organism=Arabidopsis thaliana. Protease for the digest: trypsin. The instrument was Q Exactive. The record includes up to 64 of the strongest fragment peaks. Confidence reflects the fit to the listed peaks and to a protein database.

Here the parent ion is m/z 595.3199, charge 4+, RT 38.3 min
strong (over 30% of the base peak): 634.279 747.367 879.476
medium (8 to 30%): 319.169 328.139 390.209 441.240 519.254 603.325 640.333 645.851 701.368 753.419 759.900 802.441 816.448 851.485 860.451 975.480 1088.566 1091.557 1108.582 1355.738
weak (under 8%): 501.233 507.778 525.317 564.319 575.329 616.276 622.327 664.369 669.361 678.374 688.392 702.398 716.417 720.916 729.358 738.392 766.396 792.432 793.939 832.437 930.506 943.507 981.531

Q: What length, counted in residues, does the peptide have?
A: A total of 21 residues.

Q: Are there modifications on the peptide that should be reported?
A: No.

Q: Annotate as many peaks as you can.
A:
  319.169 y3
  390.209 y4
  519.254 y5
  634.279 y6
  747.367 y7
  860.451 y8
  975.480 y9
  1088.566 y10
  701.368 y19^3+
  766.396 b6
  879.476 b7
  1091.557 b9
  645.851 b11^2+
  702.398 b12^2+
  759.900 b13^2+
  816.448 b14^2+
  930.506 b16^2+
  501.233 y5-18
  616.276 y6-18
  729.358 y7-18
  738.392 a6
  851.485 a7
  640.333 internal-PDKAID

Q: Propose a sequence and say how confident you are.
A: YIADRFLPDKAIDLIDEAGSR, strong, 90%

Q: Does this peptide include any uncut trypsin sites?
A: The enzyme failed to cut after R5 and K10, giving a count of 2.